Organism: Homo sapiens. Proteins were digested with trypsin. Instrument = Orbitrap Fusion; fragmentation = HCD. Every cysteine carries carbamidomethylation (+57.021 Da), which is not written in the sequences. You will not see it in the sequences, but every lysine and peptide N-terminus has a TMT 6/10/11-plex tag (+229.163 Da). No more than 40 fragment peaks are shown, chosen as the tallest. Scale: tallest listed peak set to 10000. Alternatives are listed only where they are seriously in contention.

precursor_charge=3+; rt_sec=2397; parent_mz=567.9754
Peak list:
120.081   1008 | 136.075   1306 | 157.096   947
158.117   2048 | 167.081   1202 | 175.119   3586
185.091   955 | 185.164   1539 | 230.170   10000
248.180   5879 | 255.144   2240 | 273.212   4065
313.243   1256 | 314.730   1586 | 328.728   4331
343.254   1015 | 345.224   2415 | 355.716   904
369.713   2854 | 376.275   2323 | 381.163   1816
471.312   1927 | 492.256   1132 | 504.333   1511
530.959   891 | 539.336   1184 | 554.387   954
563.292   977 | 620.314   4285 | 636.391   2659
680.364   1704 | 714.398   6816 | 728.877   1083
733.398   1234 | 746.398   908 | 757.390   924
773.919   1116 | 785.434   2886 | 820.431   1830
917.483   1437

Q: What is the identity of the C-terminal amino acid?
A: That is arginine (R).

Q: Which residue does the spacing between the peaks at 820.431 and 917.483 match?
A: The gap is 97.052, which matches proline (P), residue mass 97.053.

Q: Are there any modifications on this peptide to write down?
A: No modification to report.

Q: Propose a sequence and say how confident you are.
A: LQAGDAPSLGAGYPR [99%]

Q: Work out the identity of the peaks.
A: 175.119 y1, 492.256 y4, 563.292 y5, 620.314 y6, 733.398 y7, 820.431 y8, 917.483 y9, 343.254 b1, 471.312 b2, 714.398 b5, 785.434 b6, 255.144 y2-NH3, 136.075 imm. Y, 230.170 cleaved tag